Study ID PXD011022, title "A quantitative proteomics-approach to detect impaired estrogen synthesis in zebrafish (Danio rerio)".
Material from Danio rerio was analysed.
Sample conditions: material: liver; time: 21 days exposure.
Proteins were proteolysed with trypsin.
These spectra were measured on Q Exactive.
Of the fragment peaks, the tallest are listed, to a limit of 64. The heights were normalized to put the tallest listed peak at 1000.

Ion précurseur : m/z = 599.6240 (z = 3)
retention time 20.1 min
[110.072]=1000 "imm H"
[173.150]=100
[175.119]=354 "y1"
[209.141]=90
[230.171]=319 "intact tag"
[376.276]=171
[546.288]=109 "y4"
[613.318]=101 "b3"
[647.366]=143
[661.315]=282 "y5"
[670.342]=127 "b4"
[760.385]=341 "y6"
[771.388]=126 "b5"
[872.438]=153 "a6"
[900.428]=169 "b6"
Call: [TMT6plex]-YYGGTEHVDELER (prob. 99%)
Precursor mass error: -4.3 ppm
Intensity explained: 86%
Bonds covered: 8 of 12
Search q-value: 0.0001
Species: Danio rerio
Residues the ladder does not order: Y1-G3, E10-E12